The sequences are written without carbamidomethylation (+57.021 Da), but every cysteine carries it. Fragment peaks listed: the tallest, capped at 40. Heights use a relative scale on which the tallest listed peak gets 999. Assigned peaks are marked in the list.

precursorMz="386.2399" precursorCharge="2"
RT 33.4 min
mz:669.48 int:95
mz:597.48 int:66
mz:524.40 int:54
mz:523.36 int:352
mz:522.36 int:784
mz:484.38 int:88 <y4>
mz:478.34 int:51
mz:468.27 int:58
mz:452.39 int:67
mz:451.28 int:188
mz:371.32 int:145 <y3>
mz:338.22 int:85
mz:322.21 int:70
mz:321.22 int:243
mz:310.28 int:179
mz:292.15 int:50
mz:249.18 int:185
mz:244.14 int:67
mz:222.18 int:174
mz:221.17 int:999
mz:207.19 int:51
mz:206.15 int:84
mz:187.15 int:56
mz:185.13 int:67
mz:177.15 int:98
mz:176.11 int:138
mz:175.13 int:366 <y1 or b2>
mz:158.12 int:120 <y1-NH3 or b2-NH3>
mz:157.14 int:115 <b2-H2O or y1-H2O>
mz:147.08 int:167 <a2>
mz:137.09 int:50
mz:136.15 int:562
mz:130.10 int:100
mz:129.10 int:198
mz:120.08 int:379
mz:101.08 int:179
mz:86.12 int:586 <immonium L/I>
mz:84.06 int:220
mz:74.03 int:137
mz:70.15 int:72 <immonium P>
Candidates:
1) SSLLPVR	0.95
Modified residues: none
Intensity explained: 21%
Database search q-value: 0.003
Order not fixed by the main ion series: S1-L3, P5-R7

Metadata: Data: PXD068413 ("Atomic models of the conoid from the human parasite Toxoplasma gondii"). Species of origin: Toxoplasma gondii. For digestion, trypsin was used. MS used: Orbitrap Eclipse. The fragment scans are low resolution (about ±0.5 m/z).